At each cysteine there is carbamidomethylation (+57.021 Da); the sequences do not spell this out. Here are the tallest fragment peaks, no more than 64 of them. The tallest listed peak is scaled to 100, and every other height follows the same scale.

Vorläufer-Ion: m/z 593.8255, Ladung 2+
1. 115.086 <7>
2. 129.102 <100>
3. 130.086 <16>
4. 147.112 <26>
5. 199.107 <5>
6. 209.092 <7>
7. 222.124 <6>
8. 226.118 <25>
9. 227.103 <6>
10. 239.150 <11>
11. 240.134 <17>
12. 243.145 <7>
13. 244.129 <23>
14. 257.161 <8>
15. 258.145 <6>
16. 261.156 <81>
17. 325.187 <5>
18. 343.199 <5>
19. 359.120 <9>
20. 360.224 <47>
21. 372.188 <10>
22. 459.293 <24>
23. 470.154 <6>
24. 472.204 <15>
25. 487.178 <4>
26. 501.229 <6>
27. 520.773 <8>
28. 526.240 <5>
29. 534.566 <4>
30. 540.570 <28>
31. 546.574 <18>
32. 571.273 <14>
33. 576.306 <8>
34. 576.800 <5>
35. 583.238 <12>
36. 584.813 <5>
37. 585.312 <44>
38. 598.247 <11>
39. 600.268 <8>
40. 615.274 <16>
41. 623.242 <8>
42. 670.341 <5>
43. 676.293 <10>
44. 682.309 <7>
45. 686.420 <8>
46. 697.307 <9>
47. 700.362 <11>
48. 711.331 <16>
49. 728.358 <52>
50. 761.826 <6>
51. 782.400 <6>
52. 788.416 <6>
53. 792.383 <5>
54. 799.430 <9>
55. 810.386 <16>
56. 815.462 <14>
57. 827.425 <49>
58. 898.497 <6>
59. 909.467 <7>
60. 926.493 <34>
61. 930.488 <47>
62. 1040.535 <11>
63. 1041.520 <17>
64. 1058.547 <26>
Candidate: KQDENIVVNK (prob. 0.99)
Modified residues: none | Monoisotopic mass: 1185.6354 Da | Error: +0.9 ppm | Explained intensity: 76% | Cleavages seen: 9 of 9 | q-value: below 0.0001 | Measured neutral mass: 1185.636 Da | Order taken from the database: none
Assigned peaks: y1-18 (129.10) | y1-17 (130.09) | y1 (147.11) | b2-18 (239.15) | b2-17 (240.13) | y2-18 (243.15) | y2-17 (244.13) | b2 (257.16) | y2 (261.16) | y3-17 (343.20) | internal DEN (359.12) | y3 (360.22) | b3 (372.19) | y4 (459.29) | internal DENI (472.20) | internal QDEN (487.18) | b4 (501.23) | b9^2 (520.77) | p-17^2 (585.31) | b5-17 (598.25) | b5 (615.27) | y6 (686.42) | a6 (700.36) | b6-17 (711.33) | b6 (728.36) | a7 (799.43) | y7 (815.46) | b7 (827.43) | a8 (898.50) | b8-17 (909.47) | b8 (926.49) | y8 (930.49) | b9 (1040.54) | y9-17 (1041.52) | y9 (1058.55)

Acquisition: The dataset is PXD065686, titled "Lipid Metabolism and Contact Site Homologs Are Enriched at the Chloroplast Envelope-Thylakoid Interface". The sample derives from Lathyrus oleraceus. Conditions of this sample: material: chloroplast membrane fraction; extract: sucrose gradient membrane fraction, in-gel tryptic digest. The proteins had been digested by trypsin. The peptides were measured on Orbitrap Eclipse.